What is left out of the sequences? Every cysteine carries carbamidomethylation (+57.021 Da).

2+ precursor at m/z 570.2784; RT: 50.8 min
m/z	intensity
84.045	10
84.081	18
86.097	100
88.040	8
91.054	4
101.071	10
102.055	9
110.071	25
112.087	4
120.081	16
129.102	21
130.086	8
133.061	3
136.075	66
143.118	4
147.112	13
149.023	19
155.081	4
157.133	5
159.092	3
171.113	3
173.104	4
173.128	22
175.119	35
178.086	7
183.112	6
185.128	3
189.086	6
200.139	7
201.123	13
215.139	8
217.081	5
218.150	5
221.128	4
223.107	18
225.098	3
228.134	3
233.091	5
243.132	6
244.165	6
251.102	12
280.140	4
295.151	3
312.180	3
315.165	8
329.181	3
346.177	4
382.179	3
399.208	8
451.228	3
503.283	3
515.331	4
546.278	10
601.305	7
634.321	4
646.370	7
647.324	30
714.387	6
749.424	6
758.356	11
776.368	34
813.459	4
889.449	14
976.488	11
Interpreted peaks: {"175.119": "y1 +R", "312.180": "y2 +H", "399.208": "y3 +S", "546.278": "y4 +F", "647.324": "y5 +T", "776.368": "y6 +E", "889.449": "y7 +I", "976.488": "y8 +S", "251.102": "b2 +YS", "295.151": "y2-NH3", "382.179": "y3-NH3", "315.165": "y5-H2O++", "758.356": "y6-H2O", "233.091": "b2-H2O", "346.177": "b3-H2O", "223.107": "a2", "173.128": "int SI-CO", "183.112": "int SI-H2O", "201.123": "int SI", "215.139": "int IE-CO", "225.098": "int SH", "243.132": "int IE", "84.045": "imm E-H2O", "86.097": "imm L/I", "102.055": "imm E", "110.071": "imm H", "112.087": "imm R-NH3", "120.081": "imm F", "136.075": "imm Y"}
Peptide call: YSIETFSHR
Match probability: 99%
Also possible: none in contention
Modifications: none
Precursor mass error: +1.3 ppm
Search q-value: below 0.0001
From protein: Aldehyde dehydrogenase (A0A3Q0KTF3)
Order not fixed by the main ion series: none

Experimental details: This one is from Schistosoma mansoni. Conditions of this sample: material: male posterior third (back end); time: adult, 45 days after mouse infection; sex: male. Proteins were proteolysed with trypsin.